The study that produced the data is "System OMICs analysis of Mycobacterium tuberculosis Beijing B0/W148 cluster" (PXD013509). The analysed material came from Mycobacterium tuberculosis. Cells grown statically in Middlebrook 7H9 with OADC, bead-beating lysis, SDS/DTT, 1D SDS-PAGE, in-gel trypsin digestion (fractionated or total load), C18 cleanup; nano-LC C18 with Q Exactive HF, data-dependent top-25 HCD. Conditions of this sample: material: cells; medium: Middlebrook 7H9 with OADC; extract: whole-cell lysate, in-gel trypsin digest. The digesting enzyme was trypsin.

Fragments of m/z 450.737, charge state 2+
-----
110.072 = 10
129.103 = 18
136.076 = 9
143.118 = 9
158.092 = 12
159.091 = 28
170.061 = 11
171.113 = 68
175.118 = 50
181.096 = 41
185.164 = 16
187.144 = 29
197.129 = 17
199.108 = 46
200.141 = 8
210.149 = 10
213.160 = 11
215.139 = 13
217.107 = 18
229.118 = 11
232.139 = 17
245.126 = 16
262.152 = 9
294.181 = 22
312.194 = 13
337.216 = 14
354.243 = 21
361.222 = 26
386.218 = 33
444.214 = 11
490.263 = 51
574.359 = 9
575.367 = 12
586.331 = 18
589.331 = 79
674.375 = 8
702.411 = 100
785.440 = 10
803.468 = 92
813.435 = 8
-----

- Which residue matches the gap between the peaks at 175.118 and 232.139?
  The difference is 57.021, which corresponds to glycine (G), residue mass 57.021.

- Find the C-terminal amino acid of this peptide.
  R (arginine).

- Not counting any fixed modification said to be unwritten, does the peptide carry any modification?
  No, none to report.

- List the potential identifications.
  GAWSLPGGR
Certainty: 98%
Alternative assignments: -

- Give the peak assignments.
  m/z 158.092: y(1)-NH3
m/z 159.091: immonium W
m/z 175.118: y(1)
m/z 232.139: y(2)
m/z 386.218: y(4)
m/z 586.331: y(6)

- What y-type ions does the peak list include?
  y1, y2, y4 and y6.

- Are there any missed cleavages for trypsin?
  No.

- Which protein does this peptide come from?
  Hydrolase, NUDIX family protein (ERS027661_01961, A0A655A200), residues 126 to 134; it is shared, with other genes numbering 4.

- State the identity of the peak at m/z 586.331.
  The ion observed at m/z 586.331 is y(6). It represents the last 6 residues (SLPGGR), charge 1+.